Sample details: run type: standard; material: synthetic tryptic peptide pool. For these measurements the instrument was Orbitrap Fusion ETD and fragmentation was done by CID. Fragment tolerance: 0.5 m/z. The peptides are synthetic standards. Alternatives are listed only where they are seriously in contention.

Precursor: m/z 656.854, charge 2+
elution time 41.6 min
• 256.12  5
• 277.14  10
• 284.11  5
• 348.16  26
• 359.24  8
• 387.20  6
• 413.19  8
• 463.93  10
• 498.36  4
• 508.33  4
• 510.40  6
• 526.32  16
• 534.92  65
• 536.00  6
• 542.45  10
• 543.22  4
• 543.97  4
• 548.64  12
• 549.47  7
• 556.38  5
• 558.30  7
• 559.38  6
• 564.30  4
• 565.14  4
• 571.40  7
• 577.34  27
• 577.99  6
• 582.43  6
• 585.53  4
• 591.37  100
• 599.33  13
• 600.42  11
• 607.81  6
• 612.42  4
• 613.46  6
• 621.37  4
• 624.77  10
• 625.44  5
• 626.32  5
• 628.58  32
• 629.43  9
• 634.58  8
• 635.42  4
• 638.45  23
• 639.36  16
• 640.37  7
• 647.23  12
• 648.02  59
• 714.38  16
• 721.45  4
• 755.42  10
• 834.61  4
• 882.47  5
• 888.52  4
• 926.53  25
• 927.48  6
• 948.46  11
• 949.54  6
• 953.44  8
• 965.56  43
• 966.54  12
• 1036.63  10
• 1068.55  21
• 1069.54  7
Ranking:
- M(+15.99)EAPLRPAADIL (confidence 99%)
Calculated mass: 1311.6857 Da
Share of listed intensity explained: 51%
Backbone bonds with an ion: 8 of 11
Measured neutral mass: 1311.693 Da
Specificity: one end was not made by the enzyme
Order not fixed by the main ion series: M1-E2, P4-L5, P7-A8
Peak labels:
m/z 277.14: b2+
m/z 348.16: b3+
m/z 413.19: y4-H2O+
m/z 534.92: b10++
m/z 558.30: b5+
m/z 591.37: b11++
m/z 599.33: y6+
m/z 648.02: precursor-H2O++
m/z 714.38: b6+
m/z 755.42: y7+
m/z 882.47: b8+
m/z 953.44: b9+
m/z 965.56: y9+
m/z 966.54: y9+ isotope
m/z 1036.63: y10+
m/z 1068.55: b10+
m/z 1069.54: b10+ isotope